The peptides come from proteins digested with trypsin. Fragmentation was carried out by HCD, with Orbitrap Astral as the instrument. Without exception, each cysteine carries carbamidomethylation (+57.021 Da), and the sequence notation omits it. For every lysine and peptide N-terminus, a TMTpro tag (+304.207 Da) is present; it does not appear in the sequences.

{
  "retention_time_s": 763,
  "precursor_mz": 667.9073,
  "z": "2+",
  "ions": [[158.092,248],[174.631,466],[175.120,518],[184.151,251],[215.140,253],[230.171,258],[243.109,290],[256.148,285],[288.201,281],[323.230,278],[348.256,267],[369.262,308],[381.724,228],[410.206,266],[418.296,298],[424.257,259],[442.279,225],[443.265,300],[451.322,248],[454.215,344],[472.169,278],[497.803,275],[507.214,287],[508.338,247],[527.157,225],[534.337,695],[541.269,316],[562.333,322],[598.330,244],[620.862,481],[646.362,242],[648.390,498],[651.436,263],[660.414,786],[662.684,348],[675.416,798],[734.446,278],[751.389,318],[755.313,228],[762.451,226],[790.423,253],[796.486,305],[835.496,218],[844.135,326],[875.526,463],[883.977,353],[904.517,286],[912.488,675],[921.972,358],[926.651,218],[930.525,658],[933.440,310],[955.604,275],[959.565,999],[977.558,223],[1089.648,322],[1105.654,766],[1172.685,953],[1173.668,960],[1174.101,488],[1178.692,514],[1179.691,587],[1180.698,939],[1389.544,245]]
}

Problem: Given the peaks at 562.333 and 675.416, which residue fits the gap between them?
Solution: The gap equals 113.083 and corresponds to leucine or isoleucine (L/I), which has a residue mass of 113.084.

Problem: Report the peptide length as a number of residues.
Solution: 9 amino acid residues.

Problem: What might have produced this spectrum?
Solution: AWLSILATR
Confidence: very strong, 99%

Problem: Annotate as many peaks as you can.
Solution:
mz,ion
158.092,y(1)-NH3
175.120,y(1)
348.256,a(1)
442.279,y(4)-H2O
443.265,y(4)-NH3
534.337,a(2)
562.333,b(2)
660.414,y(6)
675.416,b(3)
762.451,b(4)
875.526,b(5)
959.565,y(8)

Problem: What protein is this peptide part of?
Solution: Phosphoglucomutase-1 (PGM1, P36871), residues 397 to 405.

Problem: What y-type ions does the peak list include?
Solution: y1, y6 and y8.